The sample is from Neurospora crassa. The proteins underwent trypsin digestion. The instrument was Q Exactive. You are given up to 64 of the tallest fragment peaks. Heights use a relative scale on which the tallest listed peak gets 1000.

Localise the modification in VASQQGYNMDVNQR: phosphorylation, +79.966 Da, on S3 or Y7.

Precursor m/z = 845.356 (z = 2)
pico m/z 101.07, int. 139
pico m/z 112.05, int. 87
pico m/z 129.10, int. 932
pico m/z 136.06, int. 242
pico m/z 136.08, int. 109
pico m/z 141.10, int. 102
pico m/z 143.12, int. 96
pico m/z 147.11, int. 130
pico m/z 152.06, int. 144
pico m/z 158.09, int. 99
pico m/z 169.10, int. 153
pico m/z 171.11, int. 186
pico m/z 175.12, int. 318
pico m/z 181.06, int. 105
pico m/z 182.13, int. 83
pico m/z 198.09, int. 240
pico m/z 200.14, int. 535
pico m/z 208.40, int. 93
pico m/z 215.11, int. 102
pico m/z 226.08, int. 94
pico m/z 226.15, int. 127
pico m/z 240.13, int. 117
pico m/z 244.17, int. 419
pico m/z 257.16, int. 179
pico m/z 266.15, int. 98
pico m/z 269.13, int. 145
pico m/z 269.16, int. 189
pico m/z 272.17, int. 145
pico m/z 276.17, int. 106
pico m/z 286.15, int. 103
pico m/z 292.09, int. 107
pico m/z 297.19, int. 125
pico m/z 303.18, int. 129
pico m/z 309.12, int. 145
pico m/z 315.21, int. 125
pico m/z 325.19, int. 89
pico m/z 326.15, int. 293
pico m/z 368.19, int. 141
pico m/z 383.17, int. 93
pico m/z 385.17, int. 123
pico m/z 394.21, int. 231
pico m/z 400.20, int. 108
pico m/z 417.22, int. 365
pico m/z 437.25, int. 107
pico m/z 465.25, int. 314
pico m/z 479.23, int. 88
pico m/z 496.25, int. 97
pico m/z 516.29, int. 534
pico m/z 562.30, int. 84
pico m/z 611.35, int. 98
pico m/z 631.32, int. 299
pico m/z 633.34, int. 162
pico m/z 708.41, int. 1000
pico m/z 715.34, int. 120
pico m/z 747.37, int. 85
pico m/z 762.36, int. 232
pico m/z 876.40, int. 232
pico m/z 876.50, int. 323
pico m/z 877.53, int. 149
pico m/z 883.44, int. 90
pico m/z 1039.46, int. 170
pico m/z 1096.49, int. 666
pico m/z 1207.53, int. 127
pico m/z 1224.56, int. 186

The signal assigned to y8 at 1039.46 and y9 at 1096.49 is compatible with S3 and not with Y7. The site is S3, and the peptide is written VAS[Phospho]QQGYNMDVNQR.

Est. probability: 99%
Peak assignments: 1096.49 (y9), 516.29 (y4), 417.22 (y3), 175.12 (y1), 631.32 (y5), 876.40 (y7), 762.36 (y6), 171.11 (b2), 1039.46 (y8), 368.19 (b4-H3PO4), 101.07 (Imm-Q), 303.18 (y2), 1207.53 (y10-NH3), 240.13 (b3-H3PO4), 136.08 (Imm-Y), 400.20 (y3-NH3), 286.15 (y2-NH3), 158.09 (y1-NH3), 496.25 (b5-H3PO4), 143.12 (a2)